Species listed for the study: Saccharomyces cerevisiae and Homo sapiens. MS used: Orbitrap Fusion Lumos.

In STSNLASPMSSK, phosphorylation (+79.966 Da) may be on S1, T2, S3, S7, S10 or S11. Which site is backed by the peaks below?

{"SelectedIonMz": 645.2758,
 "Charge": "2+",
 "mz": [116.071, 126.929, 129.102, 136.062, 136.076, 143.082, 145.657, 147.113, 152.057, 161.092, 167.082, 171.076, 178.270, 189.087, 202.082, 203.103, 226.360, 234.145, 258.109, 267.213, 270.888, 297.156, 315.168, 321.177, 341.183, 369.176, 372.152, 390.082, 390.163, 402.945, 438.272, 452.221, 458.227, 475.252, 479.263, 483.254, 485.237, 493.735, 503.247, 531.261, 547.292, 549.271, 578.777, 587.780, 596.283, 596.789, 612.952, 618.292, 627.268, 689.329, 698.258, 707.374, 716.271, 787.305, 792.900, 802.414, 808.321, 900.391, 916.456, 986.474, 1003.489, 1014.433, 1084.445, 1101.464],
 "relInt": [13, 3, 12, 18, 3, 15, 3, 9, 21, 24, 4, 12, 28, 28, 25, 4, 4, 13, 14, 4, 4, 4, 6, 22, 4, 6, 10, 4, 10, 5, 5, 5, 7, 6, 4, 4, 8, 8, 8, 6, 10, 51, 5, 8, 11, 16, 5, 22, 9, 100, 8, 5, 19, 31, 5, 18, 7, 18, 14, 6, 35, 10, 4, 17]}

Putting the modification on S7 matches y3 at 321.177, y4 at 452.221 and y5 at 549.271; putting it on S10 does not. Placement on S7 fits y6 at 716.271, y7 at 787.305 and y8 at 900.391; placement on S3 does not. A fit to y2 at 234.145, y3 at 321.177 and y5 at 549.271 is obtained with S7 and not with S11. The modification is assigned to S7: STSNLAS(+79.97)PMSSK.

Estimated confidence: 99%
Fragment annotation:
ion	m/z
y7-98	689.329
y5	549.271
y10-98	1003.489
y7	787.305
b2	189.087
internal-SN	202.082
a2	161.092
y6-98	618.292
y3	321.177
y6	716.271
y8	900.391
y8-98	802.414
y10	1101.464
precursor-98^2 13C	596.789
y9-98	916.456
b3-18	258.109
y2	234.145
b2-18	171.076
y1-18	129.102
precursor-98^2	596.283
b4-18	372.152
y9	1014.433
b4	390.163
y1	147.113
b5-18	485.237
b5	503.247
y6-18	698.258
internal-SNL	315.168
y5-18	531.261
a5	475.252
y4	452.221
y10-17	1084.445
internal-SNL-18	297.156